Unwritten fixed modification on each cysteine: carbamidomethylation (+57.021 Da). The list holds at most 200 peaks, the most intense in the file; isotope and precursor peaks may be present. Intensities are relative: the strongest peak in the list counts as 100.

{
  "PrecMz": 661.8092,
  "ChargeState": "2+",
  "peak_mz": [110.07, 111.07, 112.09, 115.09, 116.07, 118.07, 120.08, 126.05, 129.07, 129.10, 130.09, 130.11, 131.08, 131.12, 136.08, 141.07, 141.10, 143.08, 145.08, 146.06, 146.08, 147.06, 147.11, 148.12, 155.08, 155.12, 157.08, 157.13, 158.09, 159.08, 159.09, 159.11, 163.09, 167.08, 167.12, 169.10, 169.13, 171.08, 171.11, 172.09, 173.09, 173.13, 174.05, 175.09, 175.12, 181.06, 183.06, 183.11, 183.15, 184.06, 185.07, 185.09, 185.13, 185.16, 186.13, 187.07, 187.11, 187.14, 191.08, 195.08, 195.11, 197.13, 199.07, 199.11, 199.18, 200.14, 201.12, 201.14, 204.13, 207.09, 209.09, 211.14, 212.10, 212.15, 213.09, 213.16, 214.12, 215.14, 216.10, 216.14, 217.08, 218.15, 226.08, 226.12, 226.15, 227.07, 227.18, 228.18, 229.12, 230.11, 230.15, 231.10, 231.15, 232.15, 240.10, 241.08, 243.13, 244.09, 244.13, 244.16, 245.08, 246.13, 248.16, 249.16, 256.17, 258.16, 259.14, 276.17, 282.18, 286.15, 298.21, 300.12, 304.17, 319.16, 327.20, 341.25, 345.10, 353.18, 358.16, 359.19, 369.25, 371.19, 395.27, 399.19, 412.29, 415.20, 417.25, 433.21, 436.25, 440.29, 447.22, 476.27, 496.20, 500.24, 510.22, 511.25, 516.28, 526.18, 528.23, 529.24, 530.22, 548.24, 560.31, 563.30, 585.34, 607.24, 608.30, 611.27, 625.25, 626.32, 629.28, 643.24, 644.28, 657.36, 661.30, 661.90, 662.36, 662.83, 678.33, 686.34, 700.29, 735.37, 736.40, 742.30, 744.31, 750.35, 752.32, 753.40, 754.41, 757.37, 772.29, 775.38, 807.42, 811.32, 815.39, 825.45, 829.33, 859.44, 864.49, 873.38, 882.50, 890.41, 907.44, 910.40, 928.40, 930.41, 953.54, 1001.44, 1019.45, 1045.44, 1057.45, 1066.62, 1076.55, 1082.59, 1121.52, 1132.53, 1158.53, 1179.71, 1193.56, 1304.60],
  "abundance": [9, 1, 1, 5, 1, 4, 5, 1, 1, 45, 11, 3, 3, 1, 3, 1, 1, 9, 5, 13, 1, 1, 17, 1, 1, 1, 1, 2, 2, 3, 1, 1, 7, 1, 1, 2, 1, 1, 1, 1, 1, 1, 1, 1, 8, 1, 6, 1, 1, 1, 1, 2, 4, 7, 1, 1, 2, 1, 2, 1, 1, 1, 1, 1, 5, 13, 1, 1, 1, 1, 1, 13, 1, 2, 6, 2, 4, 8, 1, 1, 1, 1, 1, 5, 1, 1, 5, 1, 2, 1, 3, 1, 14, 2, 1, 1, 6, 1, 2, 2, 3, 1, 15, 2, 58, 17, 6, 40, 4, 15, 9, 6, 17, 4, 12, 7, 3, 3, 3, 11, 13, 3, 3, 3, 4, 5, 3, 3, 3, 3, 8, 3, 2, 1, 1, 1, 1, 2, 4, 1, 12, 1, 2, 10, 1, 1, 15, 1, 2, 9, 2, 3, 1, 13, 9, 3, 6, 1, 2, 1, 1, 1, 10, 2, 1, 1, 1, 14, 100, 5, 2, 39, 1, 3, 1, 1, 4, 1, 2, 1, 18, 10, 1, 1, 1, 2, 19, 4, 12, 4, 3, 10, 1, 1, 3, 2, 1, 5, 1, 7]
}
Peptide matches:
1. W(+3.99)LEDPDSVETK | 90%
Theoretical neutral mass: 1321.6038 Da; Mass error: +0.1 ppm; Backbone bonds with an ion: 9 of 10; Precursor neutral mass: 1321.604 Da; Stretches of unproven order: V8-E9
Peak annotations:
| m/z | ion |
|---|---|
| 147.11 | y1 |
| 248.16 | y2 |
| 476.27 | y4 |
| 563.30 | y5 |
| 678.33 | y6 |
| 775.38 | y7 |
| 890.41 | y8 |
| 1019.45 | y9 |
| 1132.53 | y10 |
| 304.17 | b2 |
| 433.21 | b3 |
| 548.24 | b4 |
| 129.10 | y1-H2O |
| 130.09 | y1-NH3 |
| 230.15 | y2-H2O |
| 359.19 | y3-H2O |
| 757.37 | y7-H2O |
| 873.38 | y8-NH3 |
| 1001.44 | y9-H2O |
| 286.15 | b2-H2O |
| 415.20 | b3-H2O |
| 530.22 | b4-H2O |
| 742.30 | b6-H2O |
| 829.33 | b7-H2O |
| 928.40 | b8-H2O |
| 1057.45 | b9-H2O |
| 163.09 | a1 |
| 276.17 | a2 |
| 300.12 | int. PDS |
| 358.16 | int. LED |
| 399.19 | int. PDSV |
| 528.23 | int. PDSVE |
| 629.28 | int. PDSVET |
| 159.09 | immonium W |
| 130.11 | y1-H2O 13C |
| 148.12 | y1 13C |
| 249.16 | y2 13C |

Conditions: Species in the dataset: Spodoptera frugiperda and Trichoplusia ni. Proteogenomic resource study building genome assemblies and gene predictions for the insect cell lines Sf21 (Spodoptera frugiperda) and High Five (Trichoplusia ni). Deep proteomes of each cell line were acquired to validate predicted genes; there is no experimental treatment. The sample: strain: Sf21; material: cells; extract: tryptic peptides, high pH reversed-phase prefractionated; method: MaxQuant Andromeda peak list, HCD FTMS. The digestion used trypsin. The software merged each recognised isotope cluster into one peak at charge 1.